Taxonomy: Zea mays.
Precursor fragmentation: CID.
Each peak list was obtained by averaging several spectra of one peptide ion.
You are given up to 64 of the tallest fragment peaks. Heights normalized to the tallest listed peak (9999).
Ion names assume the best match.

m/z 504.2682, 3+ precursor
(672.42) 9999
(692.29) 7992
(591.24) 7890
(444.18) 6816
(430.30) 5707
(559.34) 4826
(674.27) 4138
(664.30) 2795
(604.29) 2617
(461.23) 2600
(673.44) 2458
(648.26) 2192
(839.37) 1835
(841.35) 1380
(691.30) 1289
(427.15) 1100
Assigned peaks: y4 at 430.30 | y5 +E at 559.34 | y6 +L at 672.42 | b4 at 444.18 | b5 +F at 591.24 | b6 +T at 692.29 | b7 +F at 839.37 | b4-NH3 at 427.15 | b6-H2O at 674.27 | a6 at 664.30
Likeliest peptide: RGDDFTFLEALVK
Confidence in the match: very high
Elemental formula: C69H107N17O21 | Matched intensity: 81% | Cleavages seen: 6 of 12 | Residues the ladder does not order: R1-D4, A10-K13